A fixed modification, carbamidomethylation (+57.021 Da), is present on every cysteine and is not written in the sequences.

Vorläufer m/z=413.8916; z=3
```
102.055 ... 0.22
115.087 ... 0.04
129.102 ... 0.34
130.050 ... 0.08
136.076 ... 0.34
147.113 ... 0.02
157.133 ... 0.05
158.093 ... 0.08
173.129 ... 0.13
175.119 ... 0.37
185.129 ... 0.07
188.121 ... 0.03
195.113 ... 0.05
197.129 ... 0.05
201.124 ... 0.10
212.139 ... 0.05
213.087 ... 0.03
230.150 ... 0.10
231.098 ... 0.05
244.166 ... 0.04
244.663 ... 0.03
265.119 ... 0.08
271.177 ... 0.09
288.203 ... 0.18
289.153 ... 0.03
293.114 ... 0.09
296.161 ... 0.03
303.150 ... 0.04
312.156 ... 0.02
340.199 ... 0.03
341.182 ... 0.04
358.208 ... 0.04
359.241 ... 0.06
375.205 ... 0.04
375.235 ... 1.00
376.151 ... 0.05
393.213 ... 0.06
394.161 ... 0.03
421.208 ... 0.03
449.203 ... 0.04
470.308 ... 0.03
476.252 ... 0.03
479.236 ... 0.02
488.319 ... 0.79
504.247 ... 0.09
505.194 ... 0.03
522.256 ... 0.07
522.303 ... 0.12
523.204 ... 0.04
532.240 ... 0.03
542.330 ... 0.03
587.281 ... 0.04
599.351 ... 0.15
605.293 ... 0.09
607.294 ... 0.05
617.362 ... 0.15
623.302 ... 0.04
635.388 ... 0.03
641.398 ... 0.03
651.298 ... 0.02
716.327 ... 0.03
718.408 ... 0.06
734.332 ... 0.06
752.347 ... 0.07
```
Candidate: TKYETELSLR (good, 85%)
PTMs: none | Calculated mass: 1238.6507 Da | Precursor error: +1.9 ppm | Share of listed intensity explained: 78% | Bond coverage: 8 of 9 | Precursor neutral mass: 1238.653 Da | Residues whose order the peaks leave open: T1-K2
Ions assigned:
ion	m/z
y1	175.119
y2	288.203
y3	375.235
y3++	188.121
y4	488.319
y4++	244.663
y5	617.362
y6	718.408
b2	230.150
b3	393.213
b4	522.256
b5	623.302
b5++	312.156
b6	752.347
y1-NH3	158.093
y2-NH3	271.177
y3-NH3	358.208
y4-H2O	470.308
y5-H2O	599.351
b2-H2O	212.139
b3-H2O	375.205
b4-H2O	504.247
b5-H2O	605.293
b5-H2O++	303.150
b6-H2O	734.332
int(LS-CO)	173.129
int(LS)	201.124
int(ET-H2O)	213.087
int(ET)	231.098
int(YE-CO)	265.119
int(YE)	293.114
int(YET-H2O)	376.151
int(YET)	394.161
int(KYE)	421.208
int(YETE)	523.204
imm(E)	102.055
imm(Y)	136.076

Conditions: The sample derives from Homo sapiens. Conditions of this sample: material: stimulated saliva; extract: LysC and trypsin digest; method: nano-LC C18 reversed phase, Q Exactive HF, top12 DDA HCD. Protein cleavage by trypsin. Fragmentation was carried out by HCD.